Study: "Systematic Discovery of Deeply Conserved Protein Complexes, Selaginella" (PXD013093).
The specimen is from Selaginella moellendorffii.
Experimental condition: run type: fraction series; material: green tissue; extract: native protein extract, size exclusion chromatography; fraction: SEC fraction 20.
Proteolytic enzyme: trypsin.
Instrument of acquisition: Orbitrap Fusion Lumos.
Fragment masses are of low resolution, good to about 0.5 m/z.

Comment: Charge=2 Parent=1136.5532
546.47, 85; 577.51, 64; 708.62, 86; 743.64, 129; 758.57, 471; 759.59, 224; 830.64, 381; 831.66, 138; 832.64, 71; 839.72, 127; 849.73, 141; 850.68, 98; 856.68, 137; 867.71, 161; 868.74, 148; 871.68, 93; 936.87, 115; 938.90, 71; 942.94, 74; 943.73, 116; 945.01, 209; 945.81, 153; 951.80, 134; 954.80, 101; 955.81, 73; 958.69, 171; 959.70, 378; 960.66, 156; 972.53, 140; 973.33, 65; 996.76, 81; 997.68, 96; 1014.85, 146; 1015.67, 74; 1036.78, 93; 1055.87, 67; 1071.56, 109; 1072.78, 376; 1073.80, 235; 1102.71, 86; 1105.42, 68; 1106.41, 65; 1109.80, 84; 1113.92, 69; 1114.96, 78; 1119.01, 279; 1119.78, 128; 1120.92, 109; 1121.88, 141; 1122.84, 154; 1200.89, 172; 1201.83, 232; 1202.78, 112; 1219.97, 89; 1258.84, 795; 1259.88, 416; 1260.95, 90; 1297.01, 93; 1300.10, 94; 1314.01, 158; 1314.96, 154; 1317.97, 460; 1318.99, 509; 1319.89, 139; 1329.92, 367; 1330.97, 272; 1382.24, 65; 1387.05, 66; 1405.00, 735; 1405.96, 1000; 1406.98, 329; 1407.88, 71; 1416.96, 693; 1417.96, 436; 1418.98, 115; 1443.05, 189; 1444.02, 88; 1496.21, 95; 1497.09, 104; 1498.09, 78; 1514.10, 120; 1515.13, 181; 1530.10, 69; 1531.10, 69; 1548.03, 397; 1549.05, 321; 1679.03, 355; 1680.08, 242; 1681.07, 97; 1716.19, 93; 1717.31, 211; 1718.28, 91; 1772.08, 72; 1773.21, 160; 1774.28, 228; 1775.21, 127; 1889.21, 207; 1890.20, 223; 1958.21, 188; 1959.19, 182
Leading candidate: LGVNPIMMSAGELESGNAGEPAK (99%)
Modified residues: none
Elemental formula: C95H158N26O34S2
Calculated mass: 2271.0875 Da
Precursor error: +1.9 ppm
Intensity explained: 49%
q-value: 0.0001
Order taken from the database: L1-N4, P5-I6, G16-A18, G19-E20, P21-K23
Labelled peaks: 577.51 -> b6-NH3 | 708.62 -> b7-NH3 | 743.64 -> y8 | 830.64 -> y9 | 831.66 -> y9 13C | 839.72 -> b8-NH3 | 856.68 -> b8 | 943.73 -> b9 | 959.70 -> y10 | 960.66 -> y10 13C | 996.76 -> b10-H2O | 997.68 -> b10-NH3 | 1014.85 -> b10 | 1015.67 -> b10 13C | 1055.87 -> y11-NH3 | 1072.78 -> y11 | 1073.80 -> y11 13C | 1200.89 -> b12 | 1201.83 -> y12 | 1202.78 -> y12 13C | 1258.84 -> y13 | 1259.88 -> y13 13C | 1314.01 -> b13 | 1314.96 -> b13 13C | 1329.92 -> y14 | 1330.97 -> y14 13C | 1416.96 -> y15 | 1417.96 -> y15 13C | 1443.05 -> b14 | 1444.02 -> b14 13C | 1530.10 -> b15 | 1531.10 -> b15 13C | 1548.03 -> y16 | 1549.05 -> y16 13C | 1679.03 -> y17 | 1680.08 -> y17 13C | 1772.08 -> b18 | 1889.21 -> y19 | 1890.20 -> y19 13C | 1958.21 -> b20 | 1959.19 -> b20 13C